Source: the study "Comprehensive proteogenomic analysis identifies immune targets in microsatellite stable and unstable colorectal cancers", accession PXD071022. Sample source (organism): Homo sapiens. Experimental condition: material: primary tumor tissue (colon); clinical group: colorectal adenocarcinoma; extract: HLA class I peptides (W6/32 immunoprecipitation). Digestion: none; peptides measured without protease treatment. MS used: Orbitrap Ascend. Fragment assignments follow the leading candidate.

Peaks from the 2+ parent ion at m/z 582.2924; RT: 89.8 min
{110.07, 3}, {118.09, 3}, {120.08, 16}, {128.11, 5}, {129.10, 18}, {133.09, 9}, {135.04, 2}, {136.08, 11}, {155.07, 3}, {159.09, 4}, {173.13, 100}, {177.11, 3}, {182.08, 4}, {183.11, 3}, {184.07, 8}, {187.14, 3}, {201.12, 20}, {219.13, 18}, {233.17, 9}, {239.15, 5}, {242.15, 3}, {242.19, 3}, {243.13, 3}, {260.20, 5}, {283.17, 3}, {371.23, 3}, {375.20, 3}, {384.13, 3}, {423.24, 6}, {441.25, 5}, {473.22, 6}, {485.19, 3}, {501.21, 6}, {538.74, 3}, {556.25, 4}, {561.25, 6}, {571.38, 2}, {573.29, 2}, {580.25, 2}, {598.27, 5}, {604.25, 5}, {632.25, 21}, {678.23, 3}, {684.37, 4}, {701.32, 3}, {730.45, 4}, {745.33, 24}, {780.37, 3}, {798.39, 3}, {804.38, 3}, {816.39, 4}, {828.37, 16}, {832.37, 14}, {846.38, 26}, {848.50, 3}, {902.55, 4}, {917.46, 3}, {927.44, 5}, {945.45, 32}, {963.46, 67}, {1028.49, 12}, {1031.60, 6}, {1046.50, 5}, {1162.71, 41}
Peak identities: {"y1 +V": 118.09, "y2 +T": 219.13, "y7": 816.39, "y8 +F": 963.46, "b2 +TV": 201.12, "b6": 701.32, "b7 +M": 832.37, "b8 +L": 945.45, "b9 +T": 1046.50, "y7-H2O": 798.39, "b2-H2O": 183.11, "b8-H2O": 927.44, "b9-H2O": 1028.49, "a2": 173.13, "prec-H2O(2+)": 573.29, "internal DHM": 384.13, "internal FTDH": 501.21, "imm H": 110.07, "imm F": 120.08}
Sequence: TVFTDHMLTV (prob. 99%)
PTMs: none
Chemical formula: C52H82N12O16S
Theoretical neutral mass: 1162.5692 Da
Precursor mass error: +0.9 ppm
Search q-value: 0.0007
Observed mass: 1162.570 Da